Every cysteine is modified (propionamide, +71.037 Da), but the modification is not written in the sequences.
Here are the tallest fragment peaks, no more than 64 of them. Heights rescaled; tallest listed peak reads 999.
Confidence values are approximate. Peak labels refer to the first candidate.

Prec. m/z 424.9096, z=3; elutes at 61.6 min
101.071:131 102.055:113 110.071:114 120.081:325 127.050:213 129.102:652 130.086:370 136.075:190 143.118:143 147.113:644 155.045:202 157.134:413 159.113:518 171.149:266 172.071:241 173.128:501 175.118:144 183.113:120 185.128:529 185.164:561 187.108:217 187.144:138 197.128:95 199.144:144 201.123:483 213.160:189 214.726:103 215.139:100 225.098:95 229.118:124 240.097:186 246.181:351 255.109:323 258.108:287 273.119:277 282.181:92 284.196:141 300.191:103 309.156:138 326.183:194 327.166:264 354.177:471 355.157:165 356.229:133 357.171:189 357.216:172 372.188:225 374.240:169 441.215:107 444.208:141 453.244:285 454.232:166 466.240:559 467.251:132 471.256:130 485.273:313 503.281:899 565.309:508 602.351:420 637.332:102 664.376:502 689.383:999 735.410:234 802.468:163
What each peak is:
| m/z | ion |
|---|---|
| 689.383 | y6+ |
| 503.281 | y4+ |
| 129.102 | y1-H2O+ |
| 147.113 | y1+ |
| 354.177 | b4-H2O+ |
| 602.351 | y5+ |
| 130.086 | y1-NH3+ |
| 246.181 | y2+ |
| 255.109 | b3-H2O+ |
| 485.273 | y4-H2O+ |
| 453.244 | b5-H2O+ |
| 273.119 | b3+ |
| 172.071 | b2+ |
| 372.188 | b4+ |
| 155.045 | b2-NH3+ |
| 357.216 | y3-NH3+ |
| 374.240 | y3+ |
| 454.232 | b5-NH3+ |
| 355.157 | b4-NH3+ |
| 802.468 | y7+ |
| 444.208 | internal SVEQ |
| 356.229 | y3-H2O+ |
| 101.071 | Q immonium |
| 471.256 | b5+ |
| 102.055 | E immonium |
| 300.191 | internal TVV |
| 282.181 | internal TVV-H2O |
Peptide matches: {"GNTVVISVEQVK": "99%"}
Theoretical neutral mass: 1271.7085 Da
Error: -1.2 ppm
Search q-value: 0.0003
Order taken from the database: G1-N2

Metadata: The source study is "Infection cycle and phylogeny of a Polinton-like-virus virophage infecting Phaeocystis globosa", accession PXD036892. Protein digestion was performed with trypsin. The fragments were produced by HCD.